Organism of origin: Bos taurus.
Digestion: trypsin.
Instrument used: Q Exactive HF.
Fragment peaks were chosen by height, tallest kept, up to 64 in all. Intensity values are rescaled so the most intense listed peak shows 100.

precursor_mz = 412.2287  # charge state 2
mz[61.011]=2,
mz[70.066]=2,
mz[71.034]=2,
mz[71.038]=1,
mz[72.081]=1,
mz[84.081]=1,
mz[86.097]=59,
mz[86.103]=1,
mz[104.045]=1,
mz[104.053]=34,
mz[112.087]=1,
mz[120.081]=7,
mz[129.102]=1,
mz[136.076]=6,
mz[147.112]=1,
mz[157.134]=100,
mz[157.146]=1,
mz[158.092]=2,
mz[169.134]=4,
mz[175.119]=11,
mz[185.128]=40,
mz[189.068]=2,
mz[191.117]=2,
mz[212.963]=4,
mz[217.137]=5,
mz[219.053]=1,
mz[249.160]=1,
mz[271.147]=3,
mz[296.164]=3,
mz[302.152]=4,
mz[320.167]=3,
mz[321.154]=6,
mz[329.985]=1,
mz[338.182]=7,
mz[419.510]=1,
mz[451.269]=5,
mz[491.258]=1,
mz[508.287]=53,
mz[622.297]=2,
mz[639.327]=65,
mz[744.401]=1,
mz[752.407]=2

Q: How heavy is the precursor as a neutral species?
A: 822.443 Da [(m/z − 1.00728) × 2].

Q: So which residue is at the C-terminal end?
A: R (arginine).

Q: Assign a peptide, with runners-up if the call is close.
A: ALMGLYR (confidence 98%)

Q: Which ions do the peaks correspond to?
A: imm(L/I) 86.10, imm(M) 104.05, imm(R-NH3) 112.09, imm(Y) 136.08, a2 157.13, y1-NH3 158.09, y1 175.12, b2 185.13, int(MG) 189.07, int(LMG) 302.15, y5 2+ 320.17, y2-NH3 321.15, y2 338.18, y3 451.27, y4-NH3 491.26, y4 508.29, y5-NH3 622.30, y5 639.33, y6 752.41